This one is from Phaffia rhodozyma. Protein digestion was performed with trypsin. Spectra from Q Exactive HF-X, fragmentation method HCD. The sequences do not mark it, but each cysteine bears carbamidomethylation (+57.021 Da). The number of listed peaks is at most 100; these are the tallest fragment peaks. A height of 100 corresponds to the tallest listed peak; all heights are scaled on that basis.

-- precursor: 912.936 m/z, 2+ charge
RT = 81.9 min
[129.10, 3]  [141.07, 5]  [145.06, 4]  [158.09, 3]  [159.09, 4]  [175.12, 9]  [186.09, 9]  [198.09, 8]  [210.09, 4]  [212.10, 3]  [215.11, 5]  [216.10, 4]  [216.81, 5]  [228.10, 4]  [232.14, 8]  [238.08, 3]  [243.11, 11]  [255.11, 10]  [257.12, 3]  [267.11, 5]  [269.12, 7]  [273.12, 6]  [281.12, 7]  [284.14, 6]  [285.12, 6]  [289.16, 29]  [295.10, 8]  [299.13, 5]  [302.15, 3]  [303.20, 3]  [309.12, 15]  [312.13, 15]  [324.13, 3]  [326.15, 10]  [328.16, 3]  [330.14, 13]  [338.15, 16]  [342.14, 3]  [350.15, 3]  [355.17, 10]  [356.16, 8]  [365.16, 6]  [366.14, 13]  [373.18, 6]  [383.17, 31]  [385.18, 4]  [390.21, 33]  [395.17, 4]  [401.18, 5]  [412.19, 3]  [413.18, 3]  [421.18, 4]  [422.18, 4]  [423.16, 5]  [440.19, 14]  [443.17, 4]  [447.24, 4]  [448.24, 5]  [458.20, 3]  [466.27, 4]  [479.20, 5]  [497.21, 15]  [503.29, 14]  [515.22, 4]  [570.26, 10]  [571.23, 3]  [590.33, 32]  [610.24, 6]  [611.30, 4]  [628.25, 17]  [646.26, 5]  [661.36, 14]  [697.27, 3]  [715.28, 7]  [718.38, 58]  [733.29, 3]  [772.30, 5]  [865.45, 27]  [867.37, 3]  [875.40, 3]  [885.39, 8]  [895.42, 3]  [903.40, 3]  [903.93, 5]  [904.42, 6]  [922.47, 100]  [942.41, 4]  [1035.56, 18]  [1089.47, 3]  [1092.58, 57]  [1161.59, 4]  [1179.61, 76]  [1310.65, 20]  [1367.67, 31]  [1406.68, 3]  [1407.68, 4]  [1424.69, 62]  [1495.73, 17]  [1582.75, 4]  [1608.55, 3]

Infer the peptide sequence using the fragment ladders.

The precursor ion at m/z 912.936 carries charge 2+, so its neutral mass is 1823.857 Da.

From the C-terminus, the y series, with water plus one proton (19.018) as its origin:
y1 175.12: +156.10 = R
y2 232.14: +57.02 = G
y3 289.16: +57.02 = G
y4 390.21: +101.05 = T
y5 503.29: +113.08 = L/I
y6 590.33: +87.04 = S
y7 661.36: +71.03 = A
y8 718.38: +57.02 = G
y9 865.45: +147.07 = F
y10 922.47: +57.02 = G
y11 1035.56: +113.09 = L/I
y12 1092.58: +57.02 = G
y13 1179.61: +87.03 = S
y14 1310.65: +131.04 = M
y15 1367.67: +57.02 = G
y16 1424.69: +57.02 = G
y17 1495.73: +71.04 = A
y18 1582.75: +87.02 = S
How far from the last y ion to MH+? 242.11 = a gap consistent with E + L/I, or N + Q

The b series goes from the N-terminus, and its starting value is a proton (1.007):
b(n) 186.09: +185.08 = a gap consistent with A + N, or G + Q
b(n) 243.11: +57.02 = G
b(n) 330.14: +87.03 = S
b(n) 401.18: +71.04 = A
b(n) 458.20: +57.02 = G
b(n) 515.22: +57.02 = G
b(n) 646.26: +131.04 = M
b(n) 733.29: +87.03 = S
b(n) 903.40: +170.11 = a gap consistent with A + V, or G + L/I

So far the sequence reads [gap 185.08]GSAGGMSGLGFGASLTGGR, with masses in place of the unread parts. I and L are not distinguished.

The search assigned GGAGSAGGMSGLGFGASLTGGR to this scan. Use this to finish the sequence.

GGA accounts for the 185.08 gap (calc. 185.080).
Its calculated mass is 1823.858 Da, and the precursor gives 1823.857.

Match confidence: confident, 99%
Assigned peaks: y10+ at 922.47 | y13+ at 1179.61 | y16+ at 1424.69 | y8+ at 718.38 | y12+ at 1092.58 | y4+ at 390.21 | y6+ at 590.33 | b6-H2O+ at 383.17 | y15+ at 1367.67 | y3+ at 289.16 | y9+ at 865.45 | y14+ at 1310.65 | y11+ at 1035.56 | y17+ at 1495.73 | b9-H2O+ at 628.25 | b5-H2O+ at 312.13 | b8-H2O+ at 497.21 | b7-H2O+ at 440.19 | y7+ at 661.36 | y5+ at 503.29 | b5+ at 330.14 | b4+ at 243.11 | b3+ at 186.09 | y1+ at 175.12 | y2+ at 232.14 | internal AGS-H2O at 198.09 | b12-H2O+ at 885.39 | b10-H2O+ at 715.28 | y4-NH3+ at 373.18 | p-NH3++ at 904.42 | internal GAGS at 273.12 | b9+ at 646.26 | b6+ at 401.18 | p-H2O++ at 903.93 | y2-NH3+ at 215.11 | b11-H2O+ at 772.30 | y16-NH3+ at 1407.68 | internal GS at 145.06 | y13-H2O+ at 1161.59 | b8+ at 515.22 | y18+ at 1582.75 | b13-H2O+ at 942.41 | internal AGS at 216.10 | a12+ at 875.40 | b12+ at 903.40 | b14-H2O+ at 1089.47 | b10+ at 733.29 | b7+ at 458.20 | a3+ at 158.09 | y16-H2O+ at 1406.68 | a5+ at 302.15